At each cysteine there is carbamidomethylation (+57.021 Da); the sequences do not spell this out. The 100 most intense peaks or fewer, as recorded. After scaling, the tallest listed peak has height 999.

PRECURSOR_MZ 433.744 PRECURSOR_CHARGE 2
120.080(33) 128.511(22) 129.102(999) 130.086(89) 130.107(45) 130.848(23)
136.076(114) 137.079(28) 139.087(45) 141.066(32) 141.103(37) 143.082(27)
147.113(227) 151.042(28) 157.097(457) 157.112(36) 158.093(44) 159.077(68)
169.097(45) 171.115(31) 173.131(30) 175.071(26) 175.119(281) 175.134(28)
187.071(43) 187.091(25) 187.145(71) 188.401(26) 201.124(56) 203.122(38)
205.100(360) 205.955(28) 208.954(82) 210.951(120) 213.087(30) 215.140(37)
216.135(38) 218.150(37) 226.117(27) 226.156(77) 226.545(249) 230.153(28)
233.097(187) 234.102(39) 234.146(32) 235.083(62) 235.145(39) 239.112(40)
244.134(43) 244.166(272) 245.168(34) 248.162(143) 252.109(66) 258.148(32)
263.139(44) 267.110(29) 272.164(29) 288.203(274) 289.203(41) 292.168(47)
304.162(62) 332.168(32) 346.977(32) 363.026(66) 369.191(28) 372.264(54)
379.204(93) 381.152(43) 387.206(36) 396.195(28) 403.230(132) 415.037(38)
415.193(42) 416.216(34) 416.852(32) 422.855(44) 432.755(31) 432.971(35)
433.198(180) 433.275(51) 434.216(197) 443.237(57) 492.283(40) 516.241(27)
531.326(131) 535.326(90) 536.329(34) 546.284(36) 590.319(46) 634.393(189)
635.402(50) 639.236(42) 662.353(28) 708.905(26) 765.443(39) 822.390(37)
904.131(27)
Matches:
#1 TMVYKPK - 99%
Mods: none | Bonds covered: 6 of 6 | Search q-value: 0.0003 | Residues whose order the peaks leave open: none
Marked peaks: 129.102: y1-H2O, 205.100: a2, 244.166: y2, 147.113: y1, 634.393: y5, 233.097: b2, 136.076: imm. Y, 535.326: y4, 130.086: y1-NH3, 226.156: y2-H2O, 372.264: y3, 635.402: y5 M+1, 130.107: y1-H2O M+1, 765.443: y6, 234.102: b2 M+1, 536.329: y4 M+1, 245.168: y2 M+1, 332.168: b3, 137.079: imm. Y M+1
Probably co-isolated: NHEEEMKDLR (3+, m/z 434.20): 175.119: y1, 252.109: b2, 288.203: y2, 381.152: b3, 403.230: y3, 531.326: y4, 639.236: b5

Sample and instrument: Biological source: Fomitopsis pinicola. The proteins were cleaved with trypsin. The data come from Orbitrap Exploris 480.